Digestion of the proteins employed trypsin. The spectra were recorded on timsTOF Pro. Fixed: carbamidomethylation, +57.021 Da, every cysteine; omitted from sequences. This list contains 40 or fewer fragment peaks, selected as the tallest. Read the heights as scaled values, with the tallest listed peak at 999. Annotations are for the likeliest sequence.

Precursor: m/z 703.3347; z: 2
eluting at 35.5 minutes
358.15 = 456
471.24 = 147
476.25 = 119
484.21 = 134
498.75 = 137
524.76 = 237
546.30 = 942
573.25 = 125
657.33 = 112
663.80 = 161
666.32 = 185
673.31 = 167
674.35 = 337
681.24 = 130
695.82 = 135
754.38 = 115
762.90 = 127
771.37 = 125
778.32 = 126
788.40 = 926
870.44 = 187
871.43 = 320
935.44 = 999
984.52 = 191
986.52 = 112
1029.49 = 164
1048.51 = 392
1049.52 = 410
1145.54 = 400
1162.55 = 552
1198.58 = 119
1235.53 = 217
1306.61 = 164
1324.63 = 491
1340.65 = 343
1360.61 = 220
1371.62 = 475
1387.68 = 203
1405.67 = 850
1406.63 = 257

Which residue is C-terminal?
R = arginine.

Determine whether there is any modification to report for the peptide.
Yes, the peptide has oxidation on M5.

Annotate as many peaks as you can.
[(546.30, "y(6)"), (674.35, "y(7) +Q"), (788.40, "y(8) +N"), (935.44, "y(9) +M[Oxidation]"), (1048.51, "y(10) +L"), (524.76, "y(10)++"), (1162.55, "y(11) +N"), (358.15, "b(3) +GWN"), (471.24, "b(4) +L"), (657.33, "y(7)-NH3"), (771.37, "y(8)-NH3"), (871.43, "y(9)-CH4SO"), (984.52, "y(10)-CH4SO"), (1145.54, "y(11)-NH3"), (666.32, "y(12)-NH3++"), (1049.52, "y(10) 13C")]

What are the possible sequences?
GWNLM[Oxidation]NQGASGVR (prob. 99%)